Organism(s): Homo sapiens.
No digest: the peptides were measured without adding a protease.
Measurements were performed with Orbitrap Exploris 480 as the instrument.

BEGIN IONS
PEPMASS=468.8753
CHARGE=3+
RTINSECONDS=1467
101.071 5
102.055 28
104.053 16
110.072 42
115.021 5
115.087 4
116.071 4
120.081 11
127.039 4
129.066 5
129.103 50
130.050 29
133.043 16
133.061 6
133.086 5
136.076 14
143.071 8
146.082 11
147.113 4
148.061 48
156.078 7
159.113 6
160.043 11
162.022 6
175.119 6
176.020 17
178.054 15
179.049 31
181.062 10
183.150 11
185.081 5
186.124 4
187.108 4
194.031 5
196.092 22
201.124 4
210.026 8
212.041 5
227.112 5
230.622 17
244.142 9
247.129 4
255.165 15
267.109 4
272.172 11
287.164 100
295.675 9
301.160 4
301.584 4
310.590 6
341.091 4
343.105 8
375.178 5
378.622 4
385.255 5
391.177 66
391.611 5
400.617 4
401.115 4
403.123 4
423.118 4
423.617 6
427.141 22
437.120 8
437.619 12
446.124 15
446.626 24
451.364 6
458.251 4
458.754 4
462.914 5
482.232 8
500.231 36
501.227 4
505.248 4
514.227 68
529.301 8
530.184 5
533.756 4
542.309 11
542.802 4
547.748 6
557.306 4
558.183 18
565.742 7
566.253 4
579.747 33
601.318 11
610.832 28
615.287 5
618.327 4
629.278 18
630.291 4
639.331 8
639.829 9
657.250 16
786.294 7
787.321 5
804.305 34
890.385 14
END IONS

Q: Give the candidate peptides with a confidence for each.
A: SRM[Oxidation]PIC[Carbamidomethyl]EHMVE
P(correct): 0.99

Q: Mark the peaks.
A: 102.06 immonium E, 104.05 immonium M, 110.07 immonium H, 130.05 y(1)-H2O, 133.04 immonium C(cam), 148.06 y(1), 196.09 b(3)++, 227.11 b(2)-NH3, 244.14 b(2), 247.13 y(2), 301.16 b(5)++, 391.18 b(3), 427.14 internal-C[Carbamidomethyl]EH, 514.23 b(8)++, 558.18 internal-C[Carbamidomethyl]EHM, 579.75 b(9)++, 601.32 b(5), 629.28 b(10)++, 786.29 y(6)-H2O, 804.31 y(6), 890.39 b(7)

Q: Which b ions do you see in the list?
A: b2, b3, b5, b7, b8, b9 and b10.